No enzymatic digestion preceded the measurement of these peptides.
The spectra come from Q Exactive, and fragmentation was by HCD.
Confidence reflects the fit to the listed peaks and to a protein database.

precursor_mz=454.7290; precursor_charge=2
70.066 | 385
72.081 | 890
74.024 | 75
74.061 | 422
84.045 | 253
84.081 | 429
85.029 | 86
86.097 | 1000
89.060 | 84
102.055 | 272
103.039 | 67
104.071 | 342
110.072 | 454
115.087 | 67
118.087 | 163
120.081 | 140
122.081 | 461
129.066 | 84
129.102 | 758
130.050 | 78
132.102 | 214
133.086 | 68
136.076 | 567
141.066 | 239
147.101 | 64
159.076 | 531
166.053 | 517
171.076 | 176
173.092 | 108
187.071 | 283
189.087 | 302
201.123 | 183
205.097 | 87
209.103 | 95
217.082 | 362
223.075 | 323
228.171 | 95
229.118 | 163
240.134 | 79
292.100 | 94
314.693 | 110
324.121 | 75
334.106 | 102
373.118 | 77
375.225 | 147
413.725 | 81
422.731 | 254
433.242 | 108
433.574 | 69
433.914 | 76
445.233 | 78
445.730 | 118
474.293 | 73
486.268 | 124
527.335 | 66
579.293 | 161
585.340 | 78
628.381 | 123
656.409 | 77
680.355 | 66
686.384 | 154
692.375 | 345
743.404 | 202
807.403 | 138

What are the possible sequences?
{"TDLRVTGM[+15.9949]": "high, 99%"}

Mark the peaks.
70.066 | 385 ?
72.081 | 890 immonium V
74.024 | 75 ?
74.061 | 422 a1
84.045 | 253 ?
84.081 | 429 ?
85.029 | 86 ?
86.097 | 1000 immonium L/I
89.060 | 84 ?
102.055 | 272 y1-CH4SO
103.039 | 67 ?
104.071 | 342 ?
110.072 | 454 ?
115.087 | 67 ?
118.087 | 163 ?
120.081 | 140 ?
122.081 | 461 ?
129.066 | 84 ?
129.102 | 758 ?
130.050 | 78 ?
132.102 | 214 ?
133.086 | 68 ?
136.076 | 567 ?
141.066 | 239 ?
147.101 | 64 ?
159.076 | 531 y2-CH4SO
166.053 | 517 y1
171.076 | 176 ?
173.092 | 108 ?
187.071 | 283 ?
189.087 | 302 a2
201.123 | 183 ?
205.097 | 87 ?
209.103 | 95 ?
217.082 | 362 b2
223.075 | 323 y2
228.171 | 95 ?
229.118 | 163 ?
240.134 | 79 ?
292.100 | 94 ?
314.693 | 110 ?
324.121 | 75 y3
334.106 | 102 ?
373.118 | 77 ?
375.225 | 147 ?
413.725 | 81 ?
422.731 | 254 precursor-CH4SO(2+)
433.242 | 108 ?
433.574 | 69 ?
433.914 | 76 ?
445.233 | 78 ?
445.730 | 118 ?
474.293 | 73 ?
486.268 | 124 b4
527.335 | 66 ?
579.293 | 161 y5
585.340 | 78 b5
628.381 | 123 y6-CH4SO
656.409 | 77 ?
680.355 | 66 ?
686.384 | 154 b6
692.375 | 345 y6
743.404 | 202 b7
807.403 | 138 y7

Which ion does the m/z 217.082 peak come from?
The signal at m/z 217.082 is annotated b2: the first 2 residues (TD), charge 1+.